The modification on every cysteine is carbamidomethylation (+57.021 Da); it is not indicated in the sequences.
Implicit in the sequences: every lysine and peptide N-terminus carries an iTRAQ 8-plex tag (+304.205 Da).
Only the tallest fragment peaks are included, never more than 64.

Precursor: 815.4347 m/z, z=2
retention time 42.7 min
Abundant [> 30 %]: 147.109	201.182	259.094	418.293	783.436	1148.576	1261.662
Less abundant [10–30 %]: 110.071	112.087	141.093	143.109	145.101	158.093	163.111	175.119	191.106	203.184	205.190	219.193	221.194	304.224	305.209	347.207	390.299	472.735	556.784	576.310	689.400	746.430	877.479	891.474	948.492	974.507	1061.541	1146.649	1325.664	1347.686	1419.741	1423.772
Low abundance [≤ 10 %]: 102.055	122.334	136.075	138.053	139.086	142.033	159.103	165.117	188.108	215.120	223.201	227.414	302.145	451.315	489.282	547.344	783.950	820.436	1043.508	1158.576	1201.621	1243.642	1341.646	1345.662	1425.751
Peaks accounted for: [(175.119, "y1"), (489.282, "y5"), (576.310, "y6"), (689.400, "y7"), (820.436, "y8"), (891.474, "y9"), (418.293, "b1"), (158.093, "y1-NH3"), (302.145, "y3-NH3"), (974.507, "y10-CH4SO"), (1061.541, "y11-CH4SO"), (1148.576, "y12-CH4SO"), (877.479, "b6-CH4SO"), (390.299, "a1"), (783.436, "p-CH4SO++"), (112.087, "imm. R-NH3")]
Candidate sequences:
* LSSM[+15.9949]AMISGLSGR - confident, 99%
Mods: oxidation on M4; Formula: C60[13C]7H120N19[15N]O22S2; Monoisotopic mass: 1628.8533 Da; Precursor mass error: +1.0 ppm; Share of listed intensity explained: 33%; Bond coverage: 7 of 12; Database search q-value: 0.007; Protein match: Myosin light chain kinase, smooth muscle (MYLK, A0A452ET89); Protein positions: 1729-1741; Precursor neutral mass: 1628.855 Da

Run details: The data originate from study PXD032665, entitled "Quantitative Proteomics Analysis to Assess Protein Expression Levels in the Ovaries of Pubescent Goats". The sample derives from Capra hircus. The sample: strain: Anhui white goat; material: ovary; itraq mix: prepubertal and pubertal ovaries. Protease: trypsin. Source instrument: Q Exactive HF.